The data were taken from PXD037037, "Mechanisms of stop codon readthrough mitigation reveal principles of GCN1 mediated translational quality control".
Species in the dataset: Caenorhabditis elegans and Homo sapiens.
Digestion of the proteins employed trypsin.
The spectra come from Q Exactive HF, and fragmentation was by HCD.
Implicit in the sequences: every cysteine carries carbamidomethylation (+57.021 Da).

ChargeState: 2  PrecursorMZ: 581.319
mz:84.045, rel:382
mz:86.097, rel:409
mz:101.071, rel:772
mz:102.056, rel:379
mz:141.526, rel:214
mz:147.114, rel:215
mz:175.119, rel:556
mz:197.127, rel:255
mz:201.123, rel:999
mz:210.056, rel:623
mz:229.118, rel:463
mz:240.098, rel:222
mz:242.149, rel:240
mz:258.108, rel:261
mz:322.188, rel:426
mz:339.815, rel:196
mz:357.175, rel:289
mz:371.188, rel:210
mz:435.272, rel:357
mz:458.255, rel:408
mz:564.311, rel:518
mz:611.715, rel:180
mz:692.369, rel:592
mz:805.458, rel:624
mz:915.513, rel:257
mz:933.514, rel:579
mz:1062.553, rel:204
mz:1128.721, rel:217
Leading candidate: VEQLQEIFR (firm)
PTMs: none
Formula: C52H84N14O16
Monoisotopic mass: 1160.6190 Da
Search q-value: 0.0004
Protein match: Vitellogenin-5 (vit-5, P06125)
Location: 330-338
Species: Caenorhabditis elegans
Precursor neutral mass: 1160.623 Da
Residues the ladder does not order: none
What each peak is: 175.119 is y1 +R | 322.188 is y2 +F | 435.272 is y3 +I | 564.311 is y4 +E | 692.369 is y5 +Q | 805.458 is y6 +L | 933.514 is y7 +Q | 1062.553 is y8 +E | 229.118 is b2 +VE | 357.175 is b3 +Q | 915.513 is y7-H2O | 458.255 is y7-H2O²⁺ | 201.123 is a2 | 240.098 is int EQ-H2O | 242.149 is int QL | 258.108 is int EQ | 84.045 is E-H2O immonium | 86.097 is L/I immonium | 101.071 is Q immonium | 102.056 is E immonium